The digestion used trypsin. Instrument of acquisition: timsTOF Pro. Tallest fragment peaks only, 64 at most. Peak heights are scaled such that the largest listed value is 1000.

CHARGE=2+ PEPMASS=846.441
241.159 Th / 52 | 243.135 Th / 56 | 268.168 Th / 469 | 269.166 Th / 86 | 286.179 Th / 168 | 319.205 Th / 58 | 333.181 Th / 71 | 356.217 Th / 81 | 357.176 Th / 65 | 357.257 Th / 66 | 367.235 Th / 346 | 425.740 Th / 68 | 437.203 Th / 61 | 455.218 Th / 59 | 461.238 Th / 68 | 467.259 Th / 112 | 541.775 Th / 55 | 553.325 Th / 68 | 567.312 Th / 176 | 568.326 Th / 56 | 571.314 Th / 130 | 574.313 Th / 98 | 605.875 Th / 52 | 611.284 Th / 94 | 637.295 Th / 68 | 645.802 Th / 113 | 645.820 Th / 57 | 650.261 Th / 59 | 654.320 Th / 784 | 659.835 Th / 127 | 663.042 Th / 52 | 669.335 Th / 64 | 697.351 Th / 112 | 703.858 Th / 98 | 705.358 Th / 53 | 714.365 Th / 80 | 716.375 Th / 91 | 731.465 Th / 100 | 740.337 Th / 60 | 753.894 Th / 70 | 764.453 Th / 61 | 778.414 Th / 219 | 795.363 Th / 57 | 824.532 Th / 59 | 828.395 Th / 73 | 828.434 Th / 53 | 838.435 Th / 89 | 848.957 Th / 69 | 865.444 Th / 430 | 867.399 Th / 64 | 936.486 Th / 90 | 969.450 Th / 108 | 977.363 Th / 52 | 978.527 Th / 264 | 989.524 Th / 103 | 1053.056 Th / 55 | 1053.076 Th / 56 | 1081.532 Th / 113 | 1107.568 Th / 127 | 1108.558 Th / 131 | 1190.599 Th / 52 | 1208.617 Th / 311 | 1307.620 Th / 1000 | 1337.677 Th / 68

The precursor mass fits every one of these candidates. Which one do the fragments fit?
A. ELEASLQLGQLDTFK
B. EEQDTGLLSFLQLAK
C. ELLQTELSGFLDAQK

ELLQTELSGFLDAQK, choice C.

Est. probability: 0.99
Interpreted peaks:
y_4 461.238
y_5 574.313
y_7 778.414
y_8 865.444
y_9 978.527
y_10 1107.568
y_11 1208.617
b_2 243.135
b_3 356.217
b_6 714.365
y_11-H2O 1190.599
y_12-H2O^2 659.835
y_13-H2O^2 716.375
b_4-NH3 467.259
b_5-H2O 567.312
b_6-NH3 697.351